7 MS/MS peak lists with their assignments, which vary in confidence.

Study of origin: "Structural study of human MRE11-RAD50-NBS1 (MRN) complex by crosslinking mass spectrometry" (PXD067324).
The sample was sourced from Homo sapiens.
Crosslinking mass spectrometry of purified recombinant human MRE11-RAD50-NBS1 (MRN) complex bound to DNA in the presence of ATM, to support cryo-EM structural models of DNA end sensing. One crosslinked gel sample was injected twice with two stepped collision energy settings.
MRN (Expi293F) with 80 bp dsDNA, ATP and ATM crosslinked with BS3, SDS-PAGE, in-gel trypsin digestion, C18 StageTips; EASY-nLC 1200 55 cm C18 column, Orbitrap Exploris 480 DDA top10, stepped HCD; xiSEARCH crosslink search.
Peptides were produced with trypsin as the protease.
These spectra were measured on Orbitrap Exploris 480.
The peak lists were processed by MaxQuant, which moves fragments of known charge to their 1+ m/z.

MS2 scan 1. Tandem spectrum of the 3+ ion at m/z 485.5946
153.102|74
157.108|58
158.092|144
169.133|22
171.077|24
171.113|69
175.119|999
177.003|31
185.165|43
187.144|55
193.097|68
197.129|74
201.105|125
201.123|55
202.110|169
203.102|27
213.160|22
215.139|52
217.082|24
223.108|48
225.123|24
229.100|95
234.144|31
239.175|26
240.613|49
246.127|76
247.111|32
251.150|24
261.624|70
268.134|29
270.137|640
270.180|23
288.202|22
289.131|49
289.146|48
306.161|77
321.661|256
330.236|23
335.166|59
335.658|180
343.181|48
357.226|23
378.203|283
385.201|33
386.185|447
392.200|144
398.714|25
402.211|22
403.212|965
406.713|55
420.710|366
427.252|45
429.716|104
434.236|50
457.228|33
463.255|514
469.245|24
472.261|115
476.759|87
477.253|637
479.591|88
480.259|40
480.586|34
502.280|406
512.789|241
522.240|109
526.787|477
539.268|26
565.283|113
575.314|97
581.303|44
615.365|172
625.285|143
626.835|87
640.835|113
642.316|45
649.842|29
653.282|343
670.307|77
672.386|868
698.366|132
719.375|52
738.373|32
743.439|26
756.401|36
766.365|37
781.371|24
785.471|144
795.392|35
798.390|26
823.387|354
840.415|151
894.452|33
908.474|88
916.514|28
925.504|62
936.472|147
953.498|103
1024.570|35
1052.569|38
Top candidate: RRD[-18.0106]EMLGLVPMR (50%) or RRDE[-18.0106]MLGLVPMR (40%)
Localization is not certain.
Interpreted peaks (first sequence):
| m/z | ion |
|---|---|
| 157.11 | b2^2 |
| 158.09 | y1-NH3 |
| 169.13 | int VP-CO |
| 171.11 | int LG |
| 175.12 | y1 |
| 185.17 | int LV-CO |
| 197.13 | int VP |
| 201.11 | int PM-CO |
| 202.11 | y3^2 |
| 213.16 | int LV |
| 229.10 | int PM |
| 261.62 | b4-NH3^2 |
| 270.14 | b4^2 |
| 270.18 | int GLV |
| 289.13 | y2-NH3 |
| 306.16 | y2 |
| 335.66 | b5^2 |
| 385.20 | y3-H2O |
| 386.19 | y3-NH3 |
| 392.20 | b6^2 |
| 403.21 | y3 |
| 420.71 | b7^2 |
| 477.25 | b8^2 |
| 479.59 | precursor-H2O^3 |
| 502.28 | y4 |
| 522.24 | b4-NH3 |
| 526.79 | b9^2 |
| 539.27 | b4 |
| 575.31 | b10^2 |
| 615.37 | y5 |
| 640.84 | b11^2 |
| 642.32 | a5 |
| 649.84 | y11^2 |
| 653.28 | b5-NH3 |
| 670.31 | b5 |
| 672.39 | y6 |
| 766.37 | b6-NH3 |
| 785.47 | y7 |
| 823.39 | b7-NH3 |
| 840.42 | b7 |
| 916.51 | y8 |
| 925.50 | a8 |
| 936.47 | b8-NH3 |
| 953.50 | b8 |
| 1024.57 | a9 |
| 1052.57 | b9 |

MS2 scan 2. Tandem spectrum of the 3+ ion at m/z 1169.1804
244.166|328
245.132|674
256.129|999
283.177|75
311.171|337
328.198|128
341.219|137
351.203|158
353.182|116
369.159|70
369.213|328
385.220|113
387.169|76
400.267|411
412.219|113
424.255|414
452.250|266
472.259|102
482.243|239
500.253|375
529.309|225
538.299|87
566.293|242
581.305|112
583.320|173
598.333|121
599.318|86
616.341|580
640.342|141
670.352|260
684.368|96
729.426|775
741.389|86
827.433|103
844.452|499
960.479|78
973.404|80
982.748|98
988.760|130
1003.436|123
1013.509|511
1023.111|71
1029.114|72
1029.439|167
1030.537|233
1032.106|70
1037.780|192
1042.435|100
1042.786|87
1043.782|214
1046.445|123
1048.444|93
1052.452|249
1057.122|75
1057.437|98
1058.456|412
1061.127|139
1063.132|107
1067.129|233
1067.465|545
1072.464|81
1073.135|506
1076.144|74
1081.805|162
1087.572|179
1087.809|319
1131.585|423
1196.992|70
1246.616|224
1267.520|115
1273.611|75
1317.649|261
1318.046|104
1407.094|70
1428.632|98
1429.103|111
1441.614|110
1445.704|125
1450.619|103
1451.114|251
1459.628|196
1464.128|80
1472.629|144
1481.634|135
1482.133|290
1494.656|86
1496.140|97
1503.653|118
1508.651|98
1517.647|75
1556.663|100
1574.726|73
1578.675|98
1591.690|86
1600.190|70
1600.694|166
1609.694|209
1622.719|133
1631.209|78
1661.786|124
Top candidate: LMPSAPVNTTTYVADTESEQADTWDLSERPK, carrying an iron(III) ion in place of three protons (+52.911 Da) at an undetermined site (90%)
Interpreted peaks:
| m/z | ion |
|---|---|
| 244.17 | y2 |
| 245.13 | b2 |
| 256.13 | int PSA |
| 311.17 | int PVN |
| 353.18 | int PSAP |
| 387.17 | int MPSA |
| 400.27 | y3 |
| 412.22 | int PVNT |
| 452.25 | int PSAPV |
| 472.26 | a5 |
| 482.24 | b5-H2O |
| 500.25 | b5 |
| 529.31 | y4 |
| 566.29 | y9^2 |
| 598.33 | y5-H2O |
| 599.32 | y5-NH3 |
| 616.34 | y5 |
| 729.43 | y6 |
| 827.43 | y7-NH3 |
| 844.45 | y7 |
| 1013.51 | y8-NH3 |
| 1030.54 | y8 |
| 1087.81 | y29^3 |
| 1131.59 | y9 |
| 1196.99 | y20^2 |
| 1246.62 | y10 |
| 1317.65 | y11 |
| 1445.70 | y12 |
| 1494.66 | y26-H2O^2 |
| 1503.65 | y26^2 |
| 1631.21 | y29^2 |
| 1661.79 | y14 |

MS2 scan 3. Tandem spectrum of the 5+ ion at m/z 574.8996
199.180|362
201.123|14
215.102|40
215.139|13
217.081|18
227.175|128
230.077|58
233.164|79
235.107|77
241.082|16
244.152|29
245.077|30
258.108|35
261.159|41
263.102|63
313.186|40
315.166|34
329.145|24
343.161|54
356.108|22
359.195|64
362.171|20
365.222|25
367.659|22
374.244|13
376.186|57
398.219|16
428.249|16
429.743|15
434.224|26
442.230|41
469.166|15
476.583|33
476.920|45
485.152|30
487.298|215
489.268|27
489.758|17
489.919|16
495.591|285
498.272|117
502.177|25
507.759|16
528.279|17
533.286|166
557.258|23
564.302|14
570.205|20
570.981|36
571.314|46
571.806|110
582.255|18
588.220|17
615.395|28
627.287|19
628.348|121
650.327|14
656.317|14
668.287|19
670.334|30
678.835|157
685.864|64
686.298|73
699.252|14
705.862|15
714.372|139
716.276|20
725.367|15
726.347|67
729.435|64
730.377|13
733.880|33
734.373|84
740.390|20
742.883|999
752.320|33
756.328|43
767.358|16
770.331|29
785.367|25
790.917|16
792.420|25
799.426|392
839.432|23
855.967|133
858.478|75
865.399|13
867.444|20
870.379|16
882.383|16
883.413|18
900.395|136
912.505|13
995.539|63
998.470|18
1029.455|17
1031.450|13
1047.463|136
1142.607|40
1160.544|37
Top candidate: LAQEN[+0.9840]EVDFILLGGDLFHENKPSRK (98%)
Molecular formula: C128H200N34O41
Cleavages seen: 19 of 24
Interpreted peaks:
| m/z | ion |
|---|---|
| 199.18 | int IL-CO |
| 215.10 | int VD |
| 217.08 | int EN[+0.9840]-CO |
| 227.18 | int IL |
| 230.08 | int GGD |
| 233.16 | int FI-CO |
| 235.11 | int DF-CO |
| 244.15 | y4^2 |
| 245.08 | int EN[+0.9840] |
| 258.11 | int QE |
| 261.16 | int FI |
| 263.10 | int DF |
| 313.19 | b3 |
| 329.15 | int AQE |
| 343.16 | int LGGD |
| 362.17 | int VDF |
| 365.22 | y6^2 |
| 374.24 | int FIL |
| 376.19 | int DFI |
| 398.22 | int LFH |
| 429.74 | y7^2 |
| 442.23 | b4 |
| 476.58 | y12^3 |
| 476.92 | y12^3 M+1 |
| 487.30 | y4 |
| 489.27 | y8-H2O^2 |
| 489.76 | y8-NH3^2 |
| 495.59 | y13^3 |
| 498.27 | y8^2 |
| 502.18 | int QEN[+0.9840]E |
| 533.29 | y14^3 |
| 557.26 | b5 |
| 570.98 | y15^3 |
| 571.31 | y15^3 M+1 |
| 571.81 | y9^2 |
| 615.40 | y5 |
| 628.35 | y10^2 |
| 668.29 | b6-H2O |
| 685.86 | y11^2 |
| 686.30 | b6 |
| 705.86 | y12-NH3^2 |
| 714.37 | y12^2 |
| 729.44 | y6 |
| 733.88 | y13-H2O^2 |
| 734.37 | y13-NH3^2 |
| 742.88 | y13^2 |
| 767.36 | b7-H2O |
| 785.37 | b7 |
| 790.92 | y14-NH3^2 |
| 799.43 | y14^2 |
| 855.97 | y15^2 |
| 858.48 | y7 |
| 882.38 | b8-H2O |
| 900.40 | b8 |
| 912.51 | y16^2 |
| 995.54 | y8 |
| 1029.46 | b9-H2O |
| 1047.46 | b9 |
| 1142.61 | y9 |
| 1160.54 | b10 |

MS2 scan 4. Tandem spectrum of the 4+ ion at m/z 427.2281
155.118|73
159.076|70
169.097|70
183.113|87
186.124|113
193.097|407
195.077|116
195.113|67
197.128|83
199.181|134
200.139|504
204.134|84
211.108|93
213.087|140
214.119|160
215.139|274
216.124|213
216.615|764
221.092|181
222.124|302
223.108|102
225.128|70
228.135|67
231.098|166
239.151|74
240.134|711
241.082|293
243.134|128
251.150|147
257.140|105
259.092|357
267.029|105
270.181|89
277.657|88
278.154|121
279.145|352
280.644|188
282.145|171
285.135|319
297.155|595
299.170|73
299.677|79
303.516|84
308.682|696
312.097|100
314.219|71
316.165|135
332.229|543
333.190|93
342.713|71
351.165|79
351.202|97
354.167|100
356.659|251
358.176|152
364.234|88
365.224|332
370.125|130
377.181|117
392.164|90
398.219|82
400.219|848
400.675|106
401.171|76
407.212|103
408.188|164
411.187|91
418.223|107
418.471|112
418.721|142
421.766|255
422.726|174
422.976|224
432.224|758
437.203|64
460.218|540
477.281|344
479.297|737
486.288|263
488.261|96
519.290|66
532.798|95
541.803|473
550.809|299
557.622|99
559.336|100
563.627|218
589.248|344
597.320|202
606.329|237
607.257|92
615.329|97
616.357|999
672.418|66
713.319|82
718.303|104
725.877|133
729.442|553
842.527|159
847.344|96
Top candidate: QKGYEEEIIHFKK[+57.0215] (40%) or QKGYEEEIIHFK[+57.0215]K (35%)
Localization is not certain.
Interpreted peaks (first sequence):
| m/z | ion |
|---|---|
| 186.12 | y1-H2O |
| 193.10 | int GY-CO |
| 204.13 | y1 |
| 215.14 | int EI-CO |
| 221.09 | int GY |
| 231.10 | int EE-CO |
| 239.15 | b2-H2O |
| 240.13 | b2-NH3 |
| 241.08 | int EE-H2O |
| 243.13 | int EI |
| 251.15 | int IH |
| 257.14 | int HF-CO |
| 259.09 | int EE |
| 285.14 | int HF |
| 297.16 | b3-NH3 |
| 308.68 | y4^2 |
| 314.22 | y2-H2O |
| 332.23 | y2 |
| 364.23 | int IIH |
| 365.22 | y5^2 |
| 398.22 | int IHF |
| 421.77 | y6^2 |
| 422.73 | precursor-H2O^4 |
| 422.98 | precursor-NH3^4 |
| 460.22 | b4-NH3 |
| 477.28 | y7-H2O^2 |
| 479.30 | y3 |
| 486.29 | y7^2 |
| 541.80 | y8-H2O^2 |
| 550.81 | y8^2 |
| 606.33 | y9-H2O^2 |
| 615.33 | y9^2 |
| 616.36 | y4 |
| 718.30 | b6-NH3 |
| 729.44 | y5 |
| 842.53 | y6 |
| 847.34 | b7-NH3 |

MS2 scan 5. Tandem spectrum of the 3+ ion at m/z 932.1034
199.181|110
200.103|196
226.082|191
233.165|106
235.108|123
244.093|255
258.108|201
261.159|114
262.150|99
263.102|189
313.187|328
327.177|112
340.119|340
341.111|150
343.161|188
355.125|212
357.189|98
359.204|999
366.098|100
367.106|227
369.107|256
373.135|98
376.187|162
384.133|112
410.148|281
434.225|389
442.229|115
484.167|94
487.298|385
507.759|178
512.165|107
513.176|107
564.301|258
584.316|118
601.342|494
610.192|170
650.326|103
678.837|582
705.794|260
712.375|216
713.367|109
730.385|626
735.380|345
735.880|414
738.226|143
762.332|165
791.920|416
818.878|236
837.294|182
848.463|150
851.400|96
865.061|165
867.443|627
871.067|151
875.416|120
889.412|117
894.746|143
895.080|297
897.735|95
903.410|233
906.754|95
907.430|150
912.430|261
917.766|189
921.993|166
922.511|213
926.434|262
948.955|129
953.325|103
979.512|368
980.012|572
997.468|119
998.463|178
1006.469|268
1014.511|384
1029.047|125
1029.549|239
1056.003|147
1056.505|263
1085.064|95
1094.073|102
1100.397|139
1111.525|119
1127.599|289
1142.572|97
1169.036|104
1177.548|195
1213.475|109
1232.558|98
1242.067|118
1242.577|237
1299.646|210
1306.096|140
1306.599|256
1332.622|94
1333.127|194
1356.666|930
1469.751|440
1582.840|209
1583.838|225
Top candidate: LAQENEVDFILLGGDLFHENKPSR with an iron(III) ion in place of three protons (+52.911 Da); the site is not settled (90%)
Interpreted peaks:
| m/z | ion |
|---|---|
| 200.10 | int AQ |
| 226.08 | int EN-H2O |
| 233.17 | int FI-CO |
| 235.11 | int DF-CO |
| 244.09 | int EN |
| 258.11 | int QE |
| 261.16 | int FI |
| 262.15 | y2 |
| 263.10 | int DF |
| 313.19 | b3 |
| 343.16 | int LGGD |
| 359.20 | y3 |
| 376.19 | int DFI |
| 434.23 | y7^2 |
| 442.23 | b4 |
| 487.30 | y4 |
| 507.76 | y8^2 |
| 564.30 | y9^2 |
| 584.32 | y5-NH3 |
| 601.34 | y5 |
| 650.33 | y11^2 |
| 678.84 | y12^2 |
| 712.38 | y6-H2O |
| 730.39 | y6 |
| 735.38 | y13^2 |
| 735.88 | y13^2 M+1 |
| 738.23 | b6 |
| 791.92 | y14^2 |
| 837.29 | b7 |
| 848.46 | y15^2 |
| 867.44 | y7 |
| 921.99 | y16^2 |
| 926.43 | precursor-NH3^3 |
| 979.51 | y17^2 |
| 980.01 | y17^2 M+1 |
| 1014.51 | y8 |
| 1029.05 | y18^2 |
| 1029.55 | y18^2 M+1 |
| 1127.60 | y9 |
| 1232.56 | y21-H2O^2 |
| 1299.65 | y11 |
| 1356.67 | y12 |
| 1469.75 | y13 |
| 1582.84 | y14 |
| 1583.84 | y14 M+1 |

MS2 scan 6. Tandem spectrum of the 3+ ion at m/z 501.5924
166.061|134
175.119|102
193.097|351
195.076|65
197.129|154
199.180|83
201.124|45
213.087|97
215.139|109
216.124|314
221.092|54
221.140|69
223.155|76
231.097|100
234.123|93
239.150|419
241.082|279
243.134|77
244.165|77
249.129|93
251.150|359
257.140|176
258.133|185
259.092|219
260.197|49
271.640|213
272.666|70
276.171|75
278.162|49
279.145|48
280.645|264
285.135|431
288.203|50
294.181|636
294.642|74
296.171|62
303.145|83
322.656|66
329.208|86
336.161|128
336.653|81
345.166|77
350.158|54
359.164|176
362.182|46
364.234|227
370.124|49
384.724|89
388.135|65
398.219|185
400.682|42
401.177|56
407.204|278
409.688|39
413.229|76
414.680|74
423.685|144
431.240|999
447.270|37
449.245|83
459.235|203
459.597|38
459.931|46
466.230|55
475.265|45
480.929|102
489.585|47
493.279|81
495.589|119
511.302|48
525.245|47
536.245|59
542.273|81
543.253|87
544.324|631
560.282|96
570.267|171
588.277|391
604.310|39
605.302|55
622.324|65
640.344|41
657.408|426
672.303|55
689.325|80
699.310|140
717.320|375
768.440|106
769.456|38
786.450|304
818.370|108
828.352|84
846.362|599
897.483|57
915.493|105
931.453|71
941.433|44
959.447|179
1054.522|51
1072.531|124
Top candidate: no reliable match

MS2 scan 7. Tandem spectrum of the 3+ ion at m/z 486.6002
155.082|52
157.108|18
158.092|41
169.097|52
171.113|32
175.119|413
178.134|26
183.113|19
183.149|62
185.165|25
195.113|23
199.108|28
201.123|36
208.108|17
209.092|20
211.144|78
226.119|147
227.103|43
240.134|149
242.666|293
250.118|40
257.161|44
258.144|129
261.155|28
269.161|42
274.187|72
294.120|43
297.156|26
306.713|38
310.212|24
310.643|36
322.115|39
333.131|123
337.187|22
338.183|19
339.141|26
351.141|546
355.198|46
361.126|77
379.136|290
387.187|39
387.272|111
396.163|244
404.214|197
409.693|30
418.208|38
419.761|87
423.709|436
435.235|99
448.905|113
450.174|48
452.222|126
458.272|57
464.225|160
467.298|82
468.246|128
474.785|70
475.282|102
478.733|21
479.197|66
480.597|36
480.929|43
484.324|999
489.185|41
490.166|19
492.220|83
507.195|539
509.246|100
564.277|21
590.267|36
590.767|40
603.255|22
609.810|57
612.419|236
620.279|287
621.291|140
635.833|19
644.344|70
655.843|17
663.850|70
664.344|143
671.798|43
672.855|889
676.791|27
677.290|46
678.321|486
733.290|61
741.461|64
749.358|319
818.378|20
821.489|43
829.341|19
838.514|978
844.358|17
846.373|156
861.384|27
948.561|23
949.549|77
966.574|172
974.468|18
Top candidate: LGN[-17.0265]SHQPEKPLVR (70%)
Interpreted peaks:
| m/z | ion |
|---|---|
| 157.11 | y1-H2O |
| 158.09 | y1-NH3 |
| 171.11 | b2 |
| 175.12 | y1 |
| 183.15 | int PL-CO |
| 199.11 | int PE-CO |
| 209.09 | int PE-H2O |
| 211.14 | int PL |
| 226.12 | int QP |
| 227.10 | int PE |
| 240.13 | a3 |
| 242.67 | y4^2 |
| 250.12 | b3-H2O |
| 257.16 | y2-NH3 |
| 258.14 | int EK |
| 274.19 | y2 |
| 306.71 | y5^2 |
| 310.21 | int PLV |
| 310.64 | b6^2 |
| 322.12 | int N[-17.0265]SH |
| 337.19 | int PEK-H2O |
| 355.20 | int PEK |
| 379.14 | int GN[-17.0265]SH |
| 387.27 | y3 |
| 419.76 | y7^2 |
| 448.91 | y12^3 |
| 450.17 | int N[-17.0265]SHQ |
| 464.23 | a5 |
| 467.30 | y4-NH3 |
| 474.79 | y8-H2O^2 |
| 475.28 | y8-NH3^2 |
| 478.73 | b9-H2O^2 |
| 480.60 | precursor-H2O^3 |
| 480.93 | precursor-NH3^3 |
| 484.32 | y4 |
| 492.22 | b5 |
| 603.26 | b6-NH3 |
| 612.42 | y5 |
| 620.28 | b6 |
| 635.83 | y11-NH3^2 |
| 644.34 | y11^2 |
| 663.85 | y12-H2O^2 |
| 664.34 | y12-NH3^2 |
| 672.86 | y12^2 |
| 741.46 | y6 |
| 818.38 | a8 |
| 821.49 | y7-NH3 |
| 829.34 | b8-NH3 |
| 838.51 | y7 |
| 846.37 | b8 |
| 948.56 | y8-H2O |
| 949.55 | y8-NH3 |
| 966.57 | y8 |
| 974.47 | b9 |